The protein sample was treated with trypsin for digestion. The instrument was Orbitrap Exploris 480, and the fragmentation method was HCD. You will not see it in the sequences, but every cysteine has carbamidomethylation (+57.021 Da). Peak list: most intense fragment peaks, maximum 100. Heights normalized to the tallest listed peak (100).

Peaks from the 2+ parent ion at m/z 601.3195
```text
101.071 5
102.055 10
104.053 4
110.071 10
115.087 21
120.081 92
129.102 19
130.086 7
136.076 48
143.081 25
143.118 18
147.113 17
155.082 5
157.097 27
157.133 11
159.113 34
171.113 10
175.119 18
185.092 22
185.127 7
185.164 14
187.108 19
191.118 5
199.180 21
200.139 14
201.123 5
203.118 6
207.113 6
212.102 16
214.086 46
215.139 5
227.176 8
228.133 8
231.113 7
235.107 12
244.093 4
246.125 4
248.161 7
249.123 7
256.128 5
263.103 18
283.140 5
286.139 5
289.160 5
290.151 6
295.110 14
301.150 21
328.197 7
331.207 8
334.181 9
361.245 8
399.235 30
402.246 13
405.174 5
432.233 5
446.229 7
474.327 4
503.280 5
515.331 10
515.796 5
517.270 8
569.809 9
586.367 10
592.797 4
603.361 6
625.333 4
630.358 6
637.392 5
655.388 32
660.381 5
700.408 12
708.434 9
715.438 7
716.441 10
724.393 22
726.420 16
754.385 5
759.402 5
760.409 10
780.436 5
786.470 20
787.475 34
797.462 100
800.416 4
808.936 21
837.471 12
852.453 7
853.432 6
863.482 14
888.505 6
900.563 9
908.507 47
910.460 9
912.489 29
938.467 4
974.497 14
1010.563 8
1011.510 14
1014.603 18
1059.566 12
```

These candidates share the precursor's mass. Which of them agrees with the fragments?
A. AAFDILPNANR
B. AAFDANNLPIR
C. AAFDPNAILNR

Answer: C

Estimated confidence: 0.99
Labelled peaks: 115.087 [a2], 120.081 [Imm-F], 143.081 [b2], 175.119 [y1], 283.140 [int. PNA], 289.160 [y2], 290.151 [b3], 399.235 [y7^2+], 402.246 [y3], 405.174 [b4], 515.331 [y4], 586.367 [y5], 700.408 [y6], 780.436 [y7-NH3], 797.462 [y7], 912.489 [y8], 1059.566 [y9]
Probable second peptide in the scan: FM(ox)AEAYILTK [z=2] - 147.113 [y1], 248.161 [y2], 295.110 [b2], 361.245 [y3], 474.327 [y4], 637.392 [y5], 837.471 [y7], 908.507 [y8]